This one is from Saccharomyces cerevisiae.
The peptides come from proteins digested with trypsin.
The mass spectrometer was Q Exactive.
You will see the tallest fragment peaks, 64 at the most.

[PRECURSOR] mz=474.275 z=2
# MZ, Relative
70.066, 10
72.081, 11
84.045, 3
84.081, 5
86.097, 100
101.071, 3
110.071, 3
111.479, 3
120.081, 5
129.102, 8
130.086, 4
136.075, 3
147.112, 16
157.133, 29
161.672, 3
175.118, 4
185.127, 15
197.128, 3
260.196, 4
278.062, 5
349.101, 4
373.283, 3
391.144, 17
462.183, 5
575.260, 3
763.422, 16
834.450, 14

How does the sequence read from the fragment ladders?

The precursor at m/z 474.275 with charge 2+ has a neutral mass of 946.535 Da.

y ladder (C-terminus first), start = water + proton (19.018):
y1 147.112: +128.094 = K
y2 260.196: +113.084 = L/I
y3 373.283: +113.087 = L/I
y ion 763.422: +390.139 = a gap, not read here
y ion 834.450: +71.028 = A
Delta mass, final y ion to intact peptide (MH+): 113.09 = L/I

The b ladder begins at 1.007 (a proton) and is read from the N-terminus:
b2 185.127: +184.120 = a gap that could be A + L/I
b4 462.183: +277.056 = a gap that could be C(+45.99) + Q
b5 575.260: +113.077 = L/I
Taking water and the last b ion from MH+ leaves 354.27 = a gap, not read here

What the steps support is LA[277.056 Da]LLLK; they leave the rest open. I and L are not distinguished.

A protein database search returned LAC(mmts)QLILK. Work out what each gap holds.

277.056: C(mmts)Q, 277.055 by calculation
Total: 946.534 Da calculated, 946.535 Da from the precursor.

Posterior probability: 99%
Fragment annotation: imm(Q-NH3) (84.045); imm(K-NH3) (84.081); imm(L/I) (86.097); imm(Q) (101.071); y1-H2O+ (129.102); y1-NH3+ (130.086); y1+ (147.112); a2+ (157.133); b2+ (185.127); y2+ (260.196); int C(mmts)Q (278.062); int AC(mmts)Q (349.101); y3+ (373.283); int C(mmts)QL (391.144); b4+ (462.183); b5+ (575.260); y6+ (763.422); y7+ (834.450)